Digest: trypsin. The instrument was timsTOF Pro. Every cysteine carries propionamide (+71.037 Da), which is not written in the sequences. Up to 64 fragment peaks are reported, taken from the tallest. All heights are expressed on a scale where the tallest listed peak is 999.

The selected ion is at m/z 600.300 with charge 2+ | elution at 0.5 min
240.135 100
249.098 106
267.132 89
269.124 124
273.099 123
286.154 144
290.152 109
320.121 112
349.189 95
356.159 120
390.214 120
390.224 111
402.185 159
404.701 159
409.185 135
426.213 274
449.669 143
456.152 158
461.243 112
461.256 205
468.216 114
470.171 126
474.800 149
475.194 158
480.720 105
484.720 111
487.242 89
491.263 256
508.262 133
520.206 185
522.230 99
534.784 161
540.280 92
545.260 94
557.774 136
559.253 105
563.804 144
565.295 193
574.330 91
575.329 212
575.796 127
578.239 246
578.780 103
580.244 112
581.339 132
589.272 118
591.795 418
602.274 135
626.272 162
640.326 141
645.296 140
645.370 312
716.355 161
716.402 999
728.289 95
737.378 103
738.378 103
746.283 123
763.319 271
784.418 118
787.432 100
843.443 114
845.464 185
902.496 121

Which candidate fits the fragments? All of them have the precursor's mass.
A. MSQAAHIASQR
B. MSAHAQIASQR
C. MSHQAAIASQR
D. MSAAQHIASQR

Answer C: MSHQAAIASQR.

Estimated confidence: 0.99
Annotation: 286.154 = y(2)-17; 390.214 = y(3); 461.243 = y(4); 491.263 = y(9)^2+; 534.784 = y(10)^2+; 574.330 = y(5); 591.795 = p-17^2+; 626.272 = b(6); 645.370 = y(6); 716.402 = y(7)